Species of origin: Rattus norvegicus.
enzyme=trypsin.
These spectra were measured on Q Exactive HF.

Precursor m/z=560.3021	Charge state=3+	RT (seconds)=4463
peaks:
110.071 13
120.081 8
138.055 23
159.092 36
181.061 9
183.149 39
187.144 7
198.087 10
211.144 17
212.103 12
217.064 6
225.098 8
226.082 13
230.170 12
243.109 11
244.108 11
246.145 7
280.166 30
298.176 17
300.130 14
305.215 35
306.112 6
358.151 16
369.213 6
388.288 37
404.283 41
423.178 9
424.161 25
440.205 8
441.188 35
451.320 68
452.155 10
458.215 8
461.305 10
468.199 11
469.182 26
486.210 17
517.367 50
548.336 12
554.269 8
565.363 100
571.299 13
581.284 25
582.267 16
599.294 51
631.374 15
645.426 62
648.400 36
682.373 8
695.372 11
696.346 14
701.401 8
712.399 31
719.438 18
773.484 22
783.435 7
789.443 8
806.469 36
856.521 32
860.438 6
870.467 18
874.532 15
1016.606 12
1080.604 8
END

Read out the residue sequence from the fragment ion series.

Precursor at m/z 560.3021 and 3+, hence neutral mass 1677.884 Da.

y series, C-terminal end first, starting from the mass of water plus a proton (19.018):
y1 451.320: +432.302 = K(+304.21)
y2 565.363: +114.043 = N
y3 712.399: +147.036 = M(+15.99)
y4 783.435: +71.036 = A
y5 870.467: +87.032 = S
y7 1080.604: +210.137 = possibly L/I + P (order not shown)
Last y ion to MH+: 598.29 = a gap that this step does not resolve

From the N-terminus, the b series, with one proton (1.007) as its origin:
b2 243.109: +242.102 = possibly N + Q (order not shown)
b3 300.130: +57.021 = G
b4 486.210: +186.080 = W
b5 599.294: +113.084 = L/I
b6 696.346: +97.052 = P

Joining the ladders at b 696.346 and y 870.467: 113.09 = L/I

Partial sequence: [242.102]GWLPLSAM(ox)NK(tmtpro). Read L as L or I.

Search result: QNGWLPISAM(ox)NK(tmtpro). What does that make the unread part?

QN weighs 242.102, for the gap of 242.102.
The whole peptide comes to 1677.883 Da, against 1677.884 measured.

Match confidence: 99%
Explained peaks: W immonium = 159.092, b2-H2O = 225.098, b2-NH3 = 226.082, b2 = 243.109, PIS-H2O internal = 280.166, PIS internal = 298.176, b3 = 300.130, cleaved tag = 305.215, SAM(ox) internal = 306.112, NGW internal = 358.151, PISA internal = 369.213, y1 = 451.320, a4 = 458.215, b4-H2O = 468.199, b4-NH3 = 469.182, b4 = 486.210, y2-NH3 = 548.336, y2 = 565.363, a5 = 571.299, b5-H2O = 581.284, b5-NH3 = 582.267, b5 = 599.294, y3-CH4SO = 648.400, y3-NH3 = 695.372, b6 = 696.346, y3 = 712.399, y4-CH4SO = 719.438, y4 = 783.435, y5-CH4SO = 806.469, y5 = 870.467, y7-CH4SO = 1016.606, y7 = 1080.604